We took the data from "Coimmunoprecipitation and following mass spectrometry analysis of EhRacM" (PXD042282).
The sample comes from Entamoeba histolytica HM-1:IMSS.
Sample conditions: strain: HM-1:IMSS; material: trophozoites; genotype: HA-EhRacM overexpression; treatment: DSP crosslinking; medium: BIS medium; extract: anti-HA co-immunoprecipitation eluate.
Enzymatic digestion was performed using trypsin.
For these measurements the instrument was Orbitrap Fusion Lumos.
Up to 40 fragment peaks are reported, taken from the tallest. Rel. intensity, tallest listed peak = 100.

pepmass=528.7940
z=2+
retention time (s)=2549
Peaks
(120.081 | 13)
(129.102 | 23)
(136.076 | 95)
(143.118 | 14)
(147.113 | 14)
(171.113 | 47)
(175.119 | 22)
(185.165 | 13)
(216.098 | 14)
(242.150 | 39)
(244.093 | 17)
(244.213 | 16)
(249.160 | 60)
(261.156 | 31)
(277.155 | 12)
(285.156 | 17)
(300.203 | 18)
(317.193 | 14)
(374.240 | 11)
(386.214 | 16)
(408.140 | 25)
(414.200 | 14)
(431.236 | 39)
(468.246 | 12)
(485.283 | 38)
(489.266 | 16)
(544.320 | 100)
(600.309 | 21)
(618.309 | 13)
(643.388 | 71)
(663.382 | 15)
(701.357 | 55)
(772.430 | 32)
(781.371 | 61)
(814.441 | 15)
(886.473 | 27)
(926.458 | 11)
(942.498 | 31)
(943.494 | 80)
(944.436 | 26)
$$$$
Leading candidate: LGNEVLNAAR, near certain, 99%
Modifications: none
Mass error: +1.0 ppm
Intensity explained: 42%
Protein match: Rap-GAP domain-containing protein (EHI_138990, B1N3Q0)
Order not fixed by the main ion series: none
Peak annotations:
143.12	a2
171.11	b2
175.12	y1
216.10	internal-NE-CO
244.09	internal-NE
285.16	b3
317.19	y3
414.20	b4
431.24	y4
544.32	y5
643.39	y6
772.43	y7
886.47	y8
943.49	y9
Probably co-isolated: IYYEDINK (2+), giving y1 147.11, y2 261.16, b2 277.16, y3 374.24, y4 489.27, y5 618.31, y6 781.37, y7 944.44